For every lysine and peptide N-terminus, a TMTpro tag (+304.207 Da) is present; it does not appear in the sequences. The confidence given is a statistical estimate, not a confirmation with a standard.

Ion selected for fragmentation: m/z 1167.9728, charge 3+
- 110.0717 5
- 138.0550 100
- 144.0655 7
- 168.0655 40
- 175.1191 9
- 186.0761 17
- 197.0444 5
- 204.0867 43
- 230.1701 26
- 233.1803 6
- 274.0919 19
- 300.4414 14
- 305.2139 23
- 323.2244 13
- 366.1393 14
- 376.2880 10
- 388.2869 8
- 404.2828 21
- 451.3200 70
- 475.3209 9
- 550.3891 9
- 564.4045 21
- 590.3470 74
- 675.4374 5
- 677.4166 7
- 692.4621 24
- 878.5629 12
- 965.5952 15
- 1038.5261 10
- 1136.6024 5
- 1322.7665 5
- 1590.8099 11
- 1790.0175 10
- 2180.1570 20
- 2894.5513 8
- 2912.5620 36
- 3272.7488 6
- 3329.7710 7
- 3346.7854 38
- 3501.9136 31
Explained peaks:
305.2139 → tag ion
376.2880 → a1+
404.2828 → b1+
451.3200 → y1+
475.3209 → b2+
564.4045 → y2+
590.3470 → b3+
675.4374 → y3-NH3+
692.4621 → y3+
878.5629 → y5+
965.5952 → y6+
1322.7665 → y9+
1790.0175 → b14+
2180.1570 → b18+
2894.5513 → y24-H2O+
2912.5620 → y24+
3501.9136 → precursor+
Suggested sequence: VADPIERPSPPVNLTSSDQTQSSVQLK - probable, 90%
Mods: only the fixed ones
Formula: C139[13C]14H255N37[15N]4O51
Mass error: -0.2 ppm
Bond coverage: 10 of 26
From protein: Titin (TTN, Q8WZ42)

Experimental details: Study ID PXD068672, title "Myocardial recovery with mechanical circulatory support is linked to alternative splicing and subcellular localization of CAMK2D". The sample was taken from Homo sapiens. Recorded for this sample: material: left ventricular myocardium. Enzymatic digestion was performed using trypsin. For these measurements the instrument was Q Exactive HF-X. Note that fragments of known charge are reported as if singly charged.